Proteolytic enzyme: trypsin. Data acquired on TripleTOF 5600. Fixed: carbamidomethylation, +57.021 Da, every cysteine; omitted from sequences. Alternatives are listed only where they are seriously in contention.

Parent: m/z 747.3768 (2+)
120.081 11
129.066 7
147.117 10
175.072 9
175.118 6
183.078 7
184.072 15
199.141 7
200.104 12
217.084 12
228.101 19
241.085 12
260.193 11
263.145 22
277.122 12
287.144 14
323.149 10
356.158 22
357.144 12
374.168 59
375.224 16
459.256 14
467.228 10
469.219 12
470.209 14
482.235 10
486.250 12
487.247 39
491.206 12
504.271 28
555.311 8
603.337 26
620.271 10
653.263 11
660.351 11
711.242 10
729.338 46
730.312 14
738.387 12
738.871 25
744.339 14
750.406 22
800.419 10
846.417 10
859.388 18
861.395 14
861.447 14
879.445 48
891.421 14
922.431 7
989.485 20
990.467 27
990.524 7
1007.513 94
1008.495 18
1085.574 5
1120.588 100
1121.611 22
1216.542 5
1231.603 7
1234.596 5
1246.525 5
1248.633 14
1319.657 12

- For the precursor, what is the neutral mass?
  Taking the proton mass 1.00728 off the m/z and then multiplying by 2 gives 1492.739 Da.

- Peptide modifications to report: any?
  No modification to report.

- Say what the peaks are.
  260.193 -> y2 | 375.224 -> y3 | 504.271 -> y4 | 603.337 -> y5 | 750.406 -> y6 | 879.445 -> y7 | 1007.513 -> y8 | 1120.588 -> y9 | 1248.633 -> y10 | 660.351 -> y11^2+ | 175.072 -> b2 | 374.168 -> b4 | 487.247 -> b5 | 891.421 -> b8 | 486.250 -> y4-H2O | 861.447 -> y7-H2O | 989.485 -> y8-H2O | 990.467 -> y8-NH3 | 1231.603 -> y10-NH3 | 228.101 -> b3-H2O | 356.158 -> b4-H2O | 357.144 -> b4-NH3 | 1216.542 -> b11-H2O | 459.256 -> a5 | 738.871 -> p-NH3^2+ | 200.104 -> int(AQ) | 120.081 -> F immonium

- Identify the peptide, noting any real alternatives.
  SSAQIQEFVEDLK
Match probability: 99%